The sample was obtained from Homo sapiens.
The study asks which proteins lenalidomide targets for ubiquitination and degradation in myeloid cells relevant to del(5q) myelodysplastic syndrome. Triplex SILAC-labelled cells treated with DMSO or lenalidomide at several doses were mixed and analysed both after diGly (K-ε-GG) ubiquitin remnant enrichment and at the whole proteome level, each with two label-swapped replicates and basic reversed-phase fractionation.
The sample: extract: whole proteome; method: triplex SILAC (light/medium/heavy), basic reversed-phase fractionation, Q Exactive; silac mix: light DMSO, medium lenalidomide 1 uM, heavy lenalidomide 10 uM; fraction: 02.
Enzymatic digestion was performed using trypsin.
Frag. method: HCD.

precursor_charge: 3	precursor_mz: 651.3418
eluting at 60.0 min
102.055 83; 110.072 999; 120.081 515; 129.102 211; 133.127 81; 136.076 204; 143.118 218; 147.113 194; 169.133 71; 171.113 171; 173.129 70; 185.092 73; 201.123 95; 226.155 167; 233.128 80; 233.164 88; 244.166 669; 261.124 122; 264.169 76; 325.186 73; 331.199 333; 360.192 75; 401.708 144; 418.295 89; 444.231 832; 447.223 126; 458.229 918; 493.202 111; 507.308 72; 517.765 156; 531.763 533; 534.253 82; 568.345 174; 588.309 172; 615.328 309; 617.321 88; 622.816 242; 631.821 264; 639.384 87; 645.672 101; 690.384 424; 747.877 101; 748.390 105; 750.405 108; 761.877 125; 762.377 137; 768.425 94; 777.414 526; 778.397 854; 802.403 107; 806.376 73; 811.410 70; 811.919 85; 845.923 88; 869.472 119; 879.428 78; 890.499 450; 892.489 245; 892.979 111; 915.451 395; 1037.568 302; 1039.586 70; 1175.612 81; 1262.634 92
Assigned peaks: 102.055 -> immonium E | 110.072 -> immonium H | 120.081 -> immonium F | 129.102 -> y1-H2O | 136.076 -> immonium Y | 147.113 -> y1 | 173.129 -> int. LS-CO | 185.092 -> int. SP | 201.123 -> int. LS | 226.155 -> y2-H2O | 233.128 -> int. PY-CO | 244.166 -> y2 | 261.124 -> int. PY | 331.199 -> y3 | 360.192 -> int. PYV | 447.223 -> int. SPYV | 458.229 -> b7^2 | 531.763 -> b8^2 | 588.309 -> b9^2 | 615.328 -> b5 | 622.816 -> b10-H2O^2 | 631.821 -> b10^2 | 645.672 -> p-NH3^3 | 690.384 -> y6 | 761.877 -> b12^2 | 762.377 -> b12^2 M+1 | 777.414 -> y7 | 778.397 -> b6 | 802.403 -> b13-H2O^2 | 811.410 -> b13^2 | 845.923 -> b14-H2O^2 | 890.499 -> y8 | 915.451 -> b7 | 1037.568 -> y9 | 1175.612 -> b9 | 1262.634 -> b10
Hits: {"VMRVEYHFLSPYVSPK": 0.99}
Mass error: +0.5 ppm; Protein's organism: Homo sapiens; Measured neutral mass: 1951.004 Da; Residues the ladder does not order: V1-E5, P11-Y12